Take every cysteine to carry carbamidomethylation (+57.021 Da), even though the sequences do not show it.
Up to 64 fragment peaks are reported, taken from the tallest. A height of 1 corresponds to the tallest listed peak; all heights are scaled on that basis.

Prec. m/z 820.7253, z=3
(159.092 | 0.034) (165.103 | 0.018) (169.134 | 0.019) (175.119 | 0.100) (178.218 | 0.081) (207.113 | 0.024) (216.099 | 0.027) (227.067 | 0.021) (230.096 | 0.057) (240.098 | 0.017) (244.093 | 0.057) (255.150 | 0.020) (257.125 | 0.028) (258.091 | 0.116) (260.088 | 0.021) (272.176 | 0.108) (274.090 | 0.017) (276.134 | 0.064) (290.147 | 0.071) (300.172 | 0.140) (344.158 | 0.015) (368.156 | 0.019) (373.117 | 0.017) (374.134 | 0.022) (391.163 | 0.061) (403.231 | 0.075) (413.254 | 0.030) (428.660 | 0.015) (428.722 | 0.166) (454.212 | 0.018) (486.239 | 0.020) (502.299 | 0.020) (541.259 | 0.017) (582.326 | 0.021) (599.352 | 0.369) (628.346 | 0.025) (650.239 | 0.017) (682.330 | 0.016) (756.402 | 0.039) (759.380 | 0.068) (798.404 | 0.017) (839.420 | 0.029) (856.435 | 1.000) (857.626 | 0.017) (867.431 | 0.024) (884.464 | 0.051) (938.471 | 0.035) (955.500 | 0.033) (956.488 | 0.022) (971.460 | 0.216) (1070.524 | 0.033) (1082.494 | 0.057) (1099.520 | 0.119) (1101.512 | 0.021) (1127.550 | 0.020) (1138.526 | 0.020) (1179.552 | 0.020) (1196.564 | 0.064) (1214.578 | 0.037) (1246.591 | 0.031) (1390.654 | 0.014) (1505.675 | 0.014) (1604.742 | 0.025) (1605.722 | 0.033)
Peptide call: WLLSQQQADGSFQDPCPVLDR (0.99)
Modified residues: only the fixed ones
Theoretical neutral mass: 2459.1540 Da
Mass error: +0.0 ppm
Matched intensity: 88%
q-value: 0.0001
Residues the ladder does not order: W1-L2, S4-Q5
Identified fragments: 175.12 [y1] | 290.15 [y2] | 403.23 [y3] | 502.30 [y4] | 599.35 [y5] | 759.38 [y6] | 856.44 [y7] | 428.72 [y7^2] | 971.46 [y8] | 486.24 [y8^2] | 1099.52 [y9] | 1246.59 [y10] | 1390.65 [y12] | 1505.68 [y13] | 300.17 [b2] | 413.25 [b3] | 628.35 [b5] | 756.40 [b6] | 884.46 [b7] | 955.50 [b8] | 1070.52 [b9] | 1127.55 [b10] | 1214.58 [b11] | 1604.74 [b14] | 582.33 [y5-NH3] | 1082.49 [y9-NH3] | 541.26 [y9-H2O^2] | 867.43 [b7-NH3] | 938.47 [b8-NH3] | 1196.56 [b11-H2O] | 272.18 [a2] | 216.10 [int. SQ] | 230.10 [int. PC-CO] | 244.09 [int. QD] | 257.13 [int. QQ] | 258.09 [int. PC] | 260.09 [int. DGS] | 276.13 [int. FQ] | 344.16 [int. SQQ] | 373.12 [int. DPC] | 391.16 [int. FQD] | 454.21 [int. PCPV] | 159.09 [immonium W]

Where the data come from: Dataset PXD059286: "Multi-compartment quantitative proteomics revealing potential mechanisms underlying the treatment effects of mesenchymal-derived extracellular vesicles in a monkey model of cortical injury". The sample was sourced from Macaca mulatta. Recorded for this sample: material: depleted plasma; health: cortical injury of primary motor cortex; time: 14 days after injury (before second infusion). Enzymatic digestion was performed using trypsin. Data were collected with HCD fragmentation on Orbitrap Fusion Lumos.